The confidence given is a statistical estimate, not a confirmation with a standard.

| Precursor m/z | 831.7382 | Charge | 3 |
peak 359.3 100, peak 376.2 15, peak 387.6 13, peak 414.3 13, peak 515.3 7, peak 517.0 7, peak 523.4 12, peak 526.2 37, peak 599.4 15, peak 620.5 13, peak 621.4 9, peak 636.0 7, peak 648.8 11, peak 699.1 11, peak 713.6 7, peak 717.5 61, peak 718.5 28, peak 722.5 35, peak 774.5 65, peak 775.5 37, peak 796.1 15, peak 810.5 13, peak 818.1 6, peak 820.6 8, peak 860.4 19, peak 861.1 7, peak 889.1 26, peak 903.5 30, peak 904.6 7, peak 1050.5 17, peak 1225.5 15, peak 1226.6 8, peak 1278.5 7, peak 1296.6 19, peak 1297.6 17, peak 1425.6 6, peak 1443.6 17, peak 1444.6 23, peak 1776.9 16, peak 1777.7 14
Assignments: 376.2 y1; 523.4 y2; 620.5 y3; 717.5 y4; 774.5 y5; 903.5 y6; 1050.5 y7; 526.2 y7++; 599.4 y8++; 414.3 b2; 515.3 b3; 1225.5 b10; 1296.6 b11; 648.8 b11++; 1443.6 b12; 722.5 b12++; 796.1 b13++; 1776.9 b15; 889.1 b15++; 517.0 y7-H2O++; 1278.5 b11-H2O; 1425.6 b12-H2O; 713.6 b12-H2O++; 359.3 y4++ or y1-NH3; 387.6 y5++ or b6++; 860.4 y13++ or b14++; 718.5 y4 iso1; 775.5 y5 iso1; 904.6 y6 iso1; 1226.6 b10 iso1; 1297.6 b11 iso1; 1777.7 b15 iso1
ID: [+229.1629]-LATGSDDNC[+47.9847]AAFFEGPPFK[+229.1629]
Probability: 60%
Observed mass: 2492.193 Da

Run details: Organism(s): Homo sapiens. The sample: fraction: 5. Proteins were cut into peptides with trypsin. The mass spectrometer used was Orbitrap Fusion Lumos, with CID as the fragmentation method. MS2 resolution: low (0.5 m/z tolerance).